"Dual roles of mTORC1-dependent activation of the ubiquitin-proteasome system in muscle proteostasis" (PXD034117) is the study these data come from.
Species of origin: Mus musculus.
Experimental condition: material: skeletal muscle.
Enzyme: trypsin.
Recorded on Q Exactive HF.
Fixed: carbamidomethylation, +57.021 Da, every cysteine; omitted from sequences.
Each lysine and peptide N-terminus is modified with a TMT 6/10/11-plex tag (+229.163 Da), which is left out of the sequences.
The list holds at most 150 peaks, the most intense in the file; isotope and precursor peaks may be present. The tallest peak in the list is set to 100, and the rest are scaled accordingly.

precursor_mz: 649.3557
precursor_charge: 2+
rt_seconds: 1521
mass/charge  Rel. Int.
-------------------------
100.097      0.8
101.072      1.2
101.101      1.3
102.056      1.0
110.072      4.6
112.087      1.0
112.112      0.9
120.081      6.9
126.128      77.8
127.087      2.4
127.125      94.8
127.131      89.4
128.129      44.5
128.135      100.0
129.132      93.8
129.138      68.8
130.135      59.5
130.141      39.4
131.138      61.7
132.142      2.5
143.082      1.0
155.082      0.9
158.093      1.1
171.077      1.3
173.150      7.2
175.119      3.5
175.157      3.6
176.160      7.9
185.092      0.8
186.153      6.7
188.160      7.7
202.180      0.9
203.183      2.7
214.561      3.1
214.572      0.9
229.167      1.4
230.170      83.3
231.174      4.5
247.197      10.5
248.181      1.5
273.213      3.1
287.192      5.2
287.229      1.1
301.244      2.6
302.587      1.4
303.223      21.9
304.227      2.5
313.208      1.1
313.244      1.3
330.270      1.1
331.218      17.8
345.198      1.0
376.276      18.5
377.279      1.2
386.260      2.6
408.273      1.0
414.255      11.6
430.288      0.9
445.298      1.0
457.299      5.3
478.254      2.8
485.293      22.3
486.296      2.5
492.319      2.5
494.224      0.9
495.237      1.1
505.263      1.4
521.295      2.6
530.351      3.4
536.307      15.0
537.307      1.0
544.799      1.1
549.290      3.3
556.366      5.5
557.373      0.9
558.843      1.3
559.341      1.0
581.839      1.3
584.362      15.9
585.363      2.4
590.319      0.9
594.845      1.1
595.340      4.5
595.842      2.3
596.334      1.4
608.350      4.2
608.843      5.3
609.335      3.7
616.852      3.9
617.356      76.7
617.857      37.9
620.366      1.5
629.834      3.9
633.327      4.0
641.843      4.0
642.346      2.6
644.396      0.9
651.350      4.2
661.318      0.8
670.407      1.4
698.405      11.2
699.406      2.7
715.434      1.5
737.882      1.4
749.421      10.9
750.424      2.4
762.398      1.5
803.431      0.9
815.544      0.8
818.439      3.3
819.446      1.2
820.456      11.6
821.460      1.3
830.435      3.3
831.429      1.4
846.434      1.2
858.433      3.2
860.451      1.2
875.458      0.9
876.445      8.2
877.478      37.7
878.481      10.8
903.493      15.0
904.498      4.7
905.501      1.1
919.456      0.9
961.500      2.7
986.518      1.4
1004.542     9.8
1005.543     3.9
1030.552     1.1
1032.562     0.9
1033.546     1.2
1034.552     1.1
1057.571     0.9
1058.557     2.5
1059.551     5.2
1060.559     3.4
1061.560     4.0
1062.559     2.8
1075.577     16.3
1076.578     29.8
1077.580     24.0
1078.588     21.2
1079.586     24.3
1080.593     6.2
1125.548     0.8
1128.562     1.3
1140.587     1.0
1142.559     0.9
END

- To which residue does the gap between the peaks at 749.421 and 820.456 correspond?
  With a residue mass of 71.037, alanine (A) matches the gap of 71.035.

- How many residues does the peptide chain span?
  Peptide length = 7 residues.

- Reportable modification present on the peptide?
  Yes, report oxidation on M2.

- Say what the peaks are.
  376.276 [y1+ +K] | 536.307 [y2+ +C] | 749.421 [y4+ +VN] | 820.456 [y5+ +A] | 331.218 [b1+ +T] | 478.254 [b2+ +M(ox)] | 549.290 [b3+ +A] | 762.398 [b5+ +VN] | 633.327 [y3-NH3+] | 803.431 [y5-NH3+] | 903.493 [y6-CH4SO+] | 414.255 [b2-CH4SO+] | 485.293 [b3-CH4SO+] | 584.362 [b4-CH4SO+] | 698.405 [b5-CH4SO+] | 858.433 [b6-CH4SO+] | 303.223 [a1+] | 521.295 [a3+] | 617.356 [parent-CH4SO++] | 230.170 [intact tag] | 126.128 [reporter ion] | 127.125 [reporter ion] | 127.131 [reporter ion] | 128.129 [reporter ion] | 128.135 [reporter ion] | 129.132 [reporter ion] | 129.138 [reporter ion] | 130.135 [reporter ion] | 130.141 [reporter ion] | 131.138 [reporter ion] | 132.142 [reporter ion M+1] | 231.174 [intact tag M+1] | 304.227 [a1+ M+1] | 377.279 [y1+ M+1] | 486.296 [b3-CH4SO+ M+1] | 537.307 [y2+ M+1] | 585.363 [b4-CH4SO+ M+1] | 617.857 [parent-CH4SO++ M+1] | 699.406 [b5-CH4SO+ M+1] | 750.424 [y4+ M+1] | 821.460 [y5+ M+1] | 904.498 [y6-CH4SO+ M+1] | 905.501 [y6-CH4SO+ M+2]

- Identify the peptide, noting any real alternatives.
  TM(ox)AVNCK (prob. 99%)

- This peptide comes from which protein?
  Titin (Ttn, A2ASS6), residues 27661 to 27667.

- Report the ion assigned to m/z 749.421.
  Ion y4+ is the peak at m/z 749.421: the last 4 residues (VNCK), charge 1+.

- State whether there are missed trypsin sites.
  None present.

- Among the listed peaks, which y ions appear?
  y1, y2, y4 and y5.